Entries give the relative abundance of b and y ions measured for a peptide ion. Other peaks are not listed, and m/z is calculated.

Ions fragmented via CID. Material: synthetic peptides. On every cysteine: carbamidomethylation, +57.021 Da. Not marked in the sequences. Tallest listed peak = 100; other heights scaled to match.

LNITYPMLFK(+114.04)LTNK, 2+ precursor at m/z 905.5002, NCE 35
341.218 2 b3+
362.203 3 y3+
442.266 4 b4+
475.287 5 y4+
554.813 1 y8++
603.339 7 y9++
605.329 9 b5+
684.871 6 y10++
717.425 6 y5+
735.395 3 y11++
791.937 8 y12++
832.447 1 b13++
833.423 4 b7+
848.958 6 y13++
864.494 10 y6+
946.507 1 b8+
977.578 5 y7+
1093.575 1 b9+
1108.618 4 y8+
1205.671 100 y9+
1335.713 2 b10+
1368.734 15 y10+
1448.797 3 b11+
1469.782 11 y11+
1549.845 2 b12+

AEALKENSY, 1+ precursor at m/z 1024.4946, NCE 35
383.156 3 y3+
385.208 34 b4+
512.199 4 y4+
513.303 22 b5+
640.294 83 y5+
642.346 100 b6+
753.378 44 y6+
756.389 91 b7+
824.415 93 y7+
843.421 91 b8+
953.457 4 y8+

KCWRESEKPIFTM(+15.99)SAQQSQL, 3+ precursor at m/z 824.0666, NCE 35
260.160 3 y2+
347.193 4 y3+
380.682 1 b5++
475.251 4 y4+
488.719 7 b7++
552.766 18 b8++
601.293 3 b9++
603.310 4 y5+
631.313 3 b4+
657.835 25 b10++
674.347 1 y6+
731.369 57 b11++
747.885 3 y13++
760.356 14 b5+
761.379 5 y7+
781.893 17 b12++
812.406 24 y14++
847.388 3 b6+
855.922 13 y15++
898.927 7 b14++
908.414 3 y8+
934.445 33 b15++
976.431 5 b7+
998.494 59 y17++
1009.462 7 y9+
1062.504 100 b17++
1091.533 9 y18++
1104.526 4 b8+
1106.020 62 b18++
1156.530 5 y10+
1170.049 16 b19++
1171.549 30 y19++
1366.667 5 y12+

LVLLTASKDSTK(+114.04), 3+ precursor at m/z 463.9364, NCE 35
213.160 15 b2+
261.156 3 y1+
326.244 4 b3+
362.203 1 y2+
390.198 3 y6++
413.773 1 b8++
425.717 17 y7++
439.328 3 b4+
449.235 4 y3+
476.241 9 y8++
514.803 2 b10++
532.783 10 y9++
540.376 2 b5+
564.262 2 y4+
565.327 3 b11++
589.325 100 y10++
611.413 1 b6+
638.859 9 y11++
779.389 1 y6+
951.474 1 y8+

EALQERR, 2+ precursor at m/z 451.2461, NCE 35
175.119 14 y1+
201.087 3 b2+
294.664 3 y4++
314.171 10 b3+
331.220 22 y2+
351.206 3 y5++
386.725 28 y6++
442.230 100 b4+
571.272 14 b5+
727.373 5 b6+
772.442 2 y6+

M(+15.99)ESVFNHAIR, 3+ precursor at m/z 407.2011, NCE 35
248.653 16 y4++
277.085 16 b2+
288.203 12 y2+
359.240 20 y3+
364.117 4 b3+
379.209 100 y6++
428.743 16 y7++
431.182 4 b7++
463.186 24 b4+
466.700 4 b8++
472.259 96 y8++
496.299 8 y4+
536.780 12 y9++
610.342 4 y5+

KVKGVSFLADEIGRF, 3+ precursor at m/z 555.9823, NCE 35
166.086 3 y1+
207.147 13 b4++
228.171 4 b2+
300.197 2 b6++
322.187 8 y2+
356.266 4 b3+
368.685 5 y6++
373.732 5 b7++
379.209 96 y3+
404.203 8 y7++
413.287 1 b4+
430.274 25 b8++
460.745 8 y8++
465.792 43 b9++
492.293 76 y4+
512.355 23 b5+
523.306 53 b10++
534.280 6 y9++
577.796 1 y10++
587.827 41 b11++
599.388 8 b6+
621.336 46 y5+
627.330 1 y11++
644.369 45 b12++
672.880 12 b13++
719.888 5 y13++
736.362 100 y6+
746.456 16 b7+
750.930 29 b14++
769.422 16 y14++
807.400 76 y7+
859.540 19 b8+
920.484 6 y8+
930.577 9 b9+
1045.604 3 b10+
1174.647 2 b11+

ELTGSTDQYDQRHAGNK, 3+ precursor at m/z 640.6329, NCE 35
243.134 4 b2+
389.214 2 y4+
405.720 16 y7++
463.234 6 y8++
526.273 26 y5+
544.765 6 y9++
608.794 22 y10++
666.308 32 y11++
716.832 58 y12++
760.348 36 y13++
788.859 76 y14++
830.372 4 b15++
839.382 100 y15++
887.393 6 b16++